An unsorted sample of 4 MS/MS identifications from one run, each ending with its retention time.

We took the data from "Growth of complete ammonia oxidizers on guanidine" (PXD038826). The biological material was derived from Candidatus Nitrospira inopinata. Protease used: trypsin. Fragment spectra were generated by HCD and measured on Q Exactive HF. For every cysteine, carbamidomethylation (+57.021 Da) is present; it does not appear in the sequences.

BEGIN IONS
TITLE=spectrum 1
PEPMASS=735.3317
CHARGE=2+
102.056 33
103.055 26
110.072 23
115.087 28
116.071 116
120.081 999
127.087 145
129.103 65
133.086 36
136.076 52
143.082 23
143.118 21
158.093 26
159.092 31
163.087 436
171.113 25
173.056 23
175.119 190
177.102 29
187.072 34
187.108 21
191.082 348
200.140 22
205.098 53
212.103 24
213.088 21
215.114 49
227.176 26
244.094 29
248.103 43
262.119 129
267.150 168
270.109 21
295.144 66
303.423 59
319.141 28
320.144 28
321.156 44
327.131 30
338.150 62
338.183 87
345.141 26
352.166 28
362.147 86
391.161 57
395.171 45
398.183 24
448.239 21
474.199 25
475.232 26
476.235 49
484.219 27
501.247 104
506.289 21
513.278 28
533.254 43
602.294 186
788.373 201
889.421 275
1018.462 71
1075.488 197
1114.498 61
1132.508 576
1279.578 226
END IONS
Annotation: y(1) +R (175.119); y(2) +Y (338.183); y(3) +Y (501.247); y(4) +T (602.294); y(5) +W (788.373); y(6) +T (889.421); y(7) +E (1018.462); y(8) +G (1075.488); y(9) +G (1132.508); y(10) +F (1279.578); b(1) +[Carbamyl]-F (191.082); b(2) +F (338.150); b(3) +G (395.171); y(1)-NH3 (158.093); y(2)-NH3 (321.156); y(3)-NH3 (484.219); y(9)-H2O (1114.498); b(2)-H2O (320.144); a(1) (163.087); internal FG-CO (177.102); internal GE (187.072); internal FG (205.098); internal GGE (244.094); internal FGG (262.119); internal GGET (345.141); internal FGGE (391.161); internal GETW (474.199); imm E (102.056); imm F (120.081); imm Y (136.076); imm W (159.092)
Putative peptide: [Carbamyl]-FFGGETWTYYR
P(correct): 85%
tR = 70.1 min

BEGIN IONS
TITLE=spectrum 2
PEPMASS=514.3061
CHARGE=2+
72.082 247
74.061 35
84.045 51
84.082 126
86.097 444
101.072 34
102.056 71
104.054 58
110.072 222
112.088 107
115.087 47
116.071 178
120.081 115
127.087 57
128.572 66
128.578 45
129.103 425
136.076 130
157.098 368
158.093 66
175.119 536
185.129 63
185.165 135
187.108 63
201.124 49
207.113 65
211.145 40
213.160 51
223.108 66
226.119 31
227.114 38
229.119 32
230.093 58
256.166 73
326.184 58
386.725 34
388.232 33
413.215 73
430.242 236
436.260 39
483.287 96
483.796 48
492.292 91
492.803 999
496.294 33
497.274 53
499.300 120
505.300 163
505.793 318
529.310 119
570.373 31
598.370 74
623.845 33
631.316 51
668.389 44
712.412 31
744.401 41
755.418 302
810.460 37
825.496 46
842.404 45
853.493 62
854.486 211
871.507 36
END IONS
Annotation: y(1) +R (175.119); y(4) +PGT (430.242); y(5) +V (529.310); y(7)++ +SR (386.725); y(8) +V (871.507); y(8)++ (436.260); b(1) +[Carbamyl]-I (157.098); b(2) +V (256.166); b(4) +SR (499.300); b(5) +V (598.370); b(8) +PGT (853.493); y(1)-NH3 (158.093); y(4)-NH3 (413.215); y(4)-NH3++ (207.113); y(6)-NH3 (668.389); y(7)-NH3 (755.418); y(8)-NH3 (854.486); a(1) (129.103); a(5) (570.373); a(8) (825.496); precursor-H2O++ (505.300); precursor-NH3++ (505.793); internal VS (187.108); imm V (72.082); imm T (74.061); imm L/I (86.097); imm R-NH3 (112.088)
Putative peptide: [Carbamyl]-IVSRVPGTR
P(correct): 90%
tR = 26.2 min

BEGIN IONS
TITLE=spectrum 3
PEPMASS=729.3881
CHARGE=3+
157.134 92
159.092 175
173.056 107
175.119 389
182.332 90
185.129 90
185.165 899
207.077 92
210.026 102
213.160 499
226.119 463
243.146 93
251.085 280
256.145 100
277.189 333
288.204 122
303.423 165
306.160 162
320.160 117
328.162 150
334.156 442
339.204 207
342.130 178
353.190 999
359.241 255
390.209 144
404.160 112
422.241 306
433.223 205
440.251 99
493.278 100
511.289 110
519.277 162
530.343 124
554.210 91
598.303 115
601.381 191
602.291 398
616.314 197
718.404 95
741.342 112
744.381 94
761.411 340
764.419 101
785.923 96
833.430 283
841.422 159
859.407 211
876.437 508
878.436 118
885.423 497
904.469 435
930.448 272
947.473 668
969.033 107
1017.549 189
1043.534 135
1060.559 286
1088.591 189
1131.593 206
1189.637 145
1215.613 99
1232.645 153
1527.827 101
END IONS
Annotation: y(1) +R (175.119); y(2) +L (288.204); y(3) +A (359.241); y(4) +K[Carbamyl] (530.343); y(5) +A (601.381); y(6) +C (761.411); y(7) +D (876.437); y(8) +A (947.473); y(9) +I (1060.559); y(10) +A (1131.593); y(11) +T (1232.645); y(14)++ +PQL (785.923); b(2) +IV (213.160); b(7) (616.314); b(9) +PQ (841.422); y(6)-NH3 (744.381); y(7)-NH3 (859.407); y(8)-NH3 (930.448); y(9)-NH3 (1043.534); y(11)-NH3 (1215.613); b(4)-H2O (339.204); b(7)-H2O (598.303); a(2) (185.165); internal AI-CO (157.134); internal AI (185.129); internal PQ (226.119); internal AK[Carbamyl] (243.146); internal PQLT (440.251); internal PQLTA (511.289)
Putative peptide: IVSGAGMPQLTAIADCAK[Carbamyl]ALR
P(correct): 90%
tR = 58.3 min

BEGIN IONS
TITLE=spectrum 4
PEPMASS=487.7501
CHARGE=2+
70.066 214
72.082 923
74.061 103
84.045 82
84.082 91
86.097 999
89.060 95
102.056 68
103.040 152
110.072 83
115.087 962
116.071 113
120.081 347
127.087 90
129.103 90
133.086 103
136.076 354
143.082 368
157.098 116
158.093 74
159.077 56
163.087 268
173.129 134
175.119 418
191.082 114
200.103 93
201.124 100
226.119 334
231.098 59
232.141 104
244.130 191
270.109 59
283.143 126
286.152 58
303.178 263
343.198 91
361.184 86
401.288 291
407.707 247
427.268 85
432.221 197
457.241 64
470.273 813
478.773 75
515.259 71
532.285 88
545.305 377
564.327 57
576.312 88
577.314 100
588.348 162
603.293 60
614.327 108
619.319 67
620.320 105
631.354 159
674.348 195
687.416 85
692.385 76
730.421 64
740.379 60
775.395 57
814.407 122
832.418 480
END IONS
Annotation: y(1) +R (175.119); y(2) +Q (303.178); y(3) +E (432.221); y(4) +L (545.305); y(5) +E (674.348); y(6) +T (775.395); y(7) +G (832.418); b(1) +[Carbamyl]-V (143.082); b(2) +G (200.103); y(1)-NH3 (158.093); y(2)-NH3 (286.152); y(7)-H2O (814.407); y(7)-H2O++ (407.707); b(3)-H2O (283.143); a(1) (115.087); internal GT (159.077); internal TE (231.098); imm V (72.082); imm T (74.061); imm E-H2O (84.045); imm L/I (86.097); imm E (102.056)
Putative peptide: [Carbamyl]-VGTELEQR
P(correct): 90%
tR = 29.5 min